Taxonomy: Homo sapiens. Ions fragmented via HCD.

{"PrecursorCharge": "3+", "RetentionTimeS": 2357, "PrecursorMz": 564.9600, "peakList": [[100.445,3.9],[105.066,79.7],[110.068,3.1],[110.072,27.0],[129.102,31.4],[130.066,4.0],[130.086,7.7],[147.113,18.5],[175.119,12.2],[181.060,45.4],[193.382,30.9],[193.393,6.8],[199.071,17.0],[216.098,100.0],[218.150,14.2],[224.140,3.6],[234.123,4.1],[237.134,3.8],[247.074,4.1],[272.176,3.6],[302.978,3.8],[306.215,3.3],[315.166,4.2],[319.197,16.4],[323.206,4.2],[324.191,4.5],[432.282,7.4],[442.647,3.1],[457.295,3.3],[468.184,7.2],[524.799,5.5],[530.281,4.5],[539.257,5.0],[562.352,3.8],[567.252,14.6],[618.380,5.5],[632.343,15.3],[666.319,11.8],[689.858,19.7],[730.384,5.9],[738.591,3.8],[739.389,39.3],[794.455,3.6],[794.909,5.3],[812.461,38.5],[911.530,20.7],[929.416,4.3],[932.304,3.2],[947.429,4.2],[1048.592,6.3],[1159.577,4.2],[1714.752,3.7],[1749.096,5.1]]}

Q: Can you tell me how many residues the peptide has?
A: 16 residues.

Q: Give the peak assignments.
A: y1 at 147.113, y2 at 218.150, y3 at 319.197, y4 at 432.282, y6 at 618.380, y8 at 812.461, y9 at 911.530, y10 at 1048.592, y10 2+ at 524.799, y12 2+ at 632.343, y13 2+ at 689.858, y14 2+ at 739.389, b2 at 216.098, b3 at 315.166, y1-H2O at 129.102, y1-NH3 at 130.086, y8-H2O at 794.455, y14-H2O 2+ at 730.384, y15-NH3 2+ at 794.909, b2-NH3 at 199.071, internal HV at 237.134, internal DSQH at 468.184, imm H at 110.072

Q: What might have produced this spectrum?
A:
1. SQVDSQHVGHSVLTAK [very strong]

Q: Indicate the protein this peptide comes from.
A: Apolipoprotein B-100 (APOB, P04114), residues 2990 to 3005.

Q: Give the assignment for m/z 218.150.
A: The peak at m/z 218.150 is assigned to y2, which represents the last 2 residues (AK), charge 1+.

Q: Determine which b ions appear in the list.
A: b2 and b3.

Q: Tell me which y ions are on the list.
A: y1, y2, y3, y4, y6, y8, y9, y10, y12, y13 and y14.